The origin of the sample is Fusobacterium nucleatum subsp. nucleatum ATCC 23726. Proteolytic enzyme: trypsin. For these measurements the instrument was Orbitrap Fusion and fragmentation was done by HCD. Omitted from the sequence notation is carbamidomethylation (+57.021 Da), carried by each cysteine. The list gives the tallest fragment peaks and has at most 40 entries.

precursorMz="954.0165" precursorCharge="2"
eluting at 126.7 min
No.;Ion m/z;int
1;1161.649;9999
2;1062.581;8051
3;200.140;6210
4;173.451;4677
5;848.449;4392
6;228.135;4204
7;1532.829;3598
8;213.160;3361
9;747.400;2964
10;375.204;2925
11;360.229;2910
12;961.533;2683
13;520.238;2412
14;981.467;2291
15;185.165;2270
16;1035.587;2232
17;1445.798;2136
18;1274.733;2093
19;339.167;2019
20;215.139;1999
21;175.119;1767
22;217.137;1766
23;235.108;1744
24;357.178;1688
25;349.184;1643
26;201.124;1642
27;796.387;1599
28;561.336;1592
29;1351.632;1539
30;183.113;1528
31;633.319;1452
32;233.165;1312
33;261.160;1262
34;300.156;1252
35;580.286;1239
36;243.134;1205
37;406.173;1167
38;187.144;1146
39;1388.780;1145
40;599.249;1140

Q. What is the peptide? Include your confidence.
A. NLFSGNIVTLTGELVSSR [0.99]

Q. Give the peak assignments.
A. 175.119 (y1), 183.113 (int(VT-H2O)), 185.165 (int(IV-CO)), 187.144 (int(TL-CO)), 200.140 (a2), 201.124 (int(VT)), 213.160 (int(IV)), 215.139 (int(TL)), 228.135 (b2), 233.165 (int(LF-CO)), 235.108 (int(FS)), 243.134 (int(EL)), 261.160 (int(LF)), 300.156 (int(GEL)), 349.184 (y3), 375.204 (b3), 406.173 (int(FSGN)), 561.336 (y5), 747.400 (y7), 848.449 (y8), 961.533 (y9), 1062.581 (y10), 1161.649 (y11), 1274.733 (y12), 1388.780 (y13), 1445.798 (y14), 1532.829 (y15)